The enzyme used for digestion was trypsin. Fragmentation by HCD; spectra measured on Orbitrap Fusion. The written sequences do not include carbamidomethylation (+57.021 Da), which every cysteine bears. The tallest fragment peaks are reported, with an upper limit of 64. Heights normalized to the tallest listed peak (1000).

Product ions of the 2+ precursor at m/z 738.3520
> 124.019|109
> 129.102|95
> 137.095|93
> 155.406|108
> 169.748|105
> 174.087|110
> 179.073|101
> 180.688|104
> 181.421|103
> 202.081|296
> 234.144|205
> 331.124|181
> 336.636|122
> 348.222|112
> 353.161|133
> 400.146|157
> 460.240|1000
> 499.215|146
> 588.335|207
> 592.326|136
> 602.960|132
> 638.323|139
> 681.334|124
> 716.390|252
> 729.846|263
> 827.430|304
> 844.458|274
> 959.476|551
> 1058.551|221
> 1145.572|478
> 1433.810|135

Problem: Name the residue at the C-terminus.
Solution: It is lysine (K).

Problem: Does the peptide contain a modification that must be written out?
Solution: No, none to report.

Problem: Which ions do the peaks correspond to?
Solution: 234.144 = y2, 460.240 = y4, 588.335 = y5, 716.390 = y7, 844.458 = y8, 959.476 = y9, 1058.551 = y10, 1145.572 = y11, 681.334 = y13++, 202.081 = b2, 331.124 = b3, 129.102 = y1-H2O, 827.430 = y8-NH3, 400.146 = b4-H2O, 499.215 = b5-H2O, 174.087 = a2, 729.846 = p-NH3++

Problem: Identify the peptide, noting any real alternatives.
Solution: NSESVDQGAKPESK, 99%

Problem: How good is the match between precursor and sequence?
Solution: With a calculated m/z of 738.3523, the error comes to -0.4 ppm.

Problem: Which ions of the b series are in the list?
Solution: b2 and b3.